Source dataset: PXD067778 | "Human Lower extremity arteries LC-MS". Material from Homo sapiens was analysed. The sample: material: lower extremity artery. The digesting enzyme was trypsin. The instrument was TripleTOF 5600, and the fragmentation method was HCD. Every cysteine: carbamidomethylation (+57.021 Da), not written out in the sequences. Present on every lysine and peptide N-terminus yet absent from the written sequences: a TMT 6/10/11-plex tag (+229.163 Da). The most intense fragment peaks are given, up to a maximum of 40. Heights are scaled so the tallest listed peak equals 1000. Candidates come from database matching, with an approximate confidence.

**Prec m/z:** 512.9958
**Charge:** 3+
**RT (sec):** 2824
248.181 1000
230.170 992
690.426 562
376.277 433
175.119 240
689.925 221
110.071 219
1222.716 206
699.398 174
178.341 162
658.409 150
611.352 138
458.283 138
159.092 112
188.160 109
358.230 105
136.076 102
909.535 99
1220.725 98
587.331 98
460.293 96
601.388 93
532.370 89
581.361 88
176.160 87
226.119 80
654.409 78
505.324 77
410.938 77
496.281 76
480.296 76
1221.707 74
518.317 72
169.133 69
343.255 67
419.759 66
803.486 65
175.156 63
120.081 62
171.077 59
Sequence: FKANLEK
ID confidence: 0.90
Next best: none in contention
Chemical formula: C63[13C]12H124N13[15N]3O17 | Error: +0.8 ppm | Backbone bonds with an ion: 4 of 6 | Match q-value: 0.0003 | Protein match: Myosin-10 (MYH10, P35580) | Location: 1218-1224 | Residues the ladder does not order: F1-K2, A3-N4
Peak annotations: [(230.17, "whole tag"), (376.28, "y_1"), (460.29, "b_4(2+)"), (581.36, "b_6(2+)"), (505.32, "y_2"), (803.49, "y_5"), (120.08, "Imm-F")]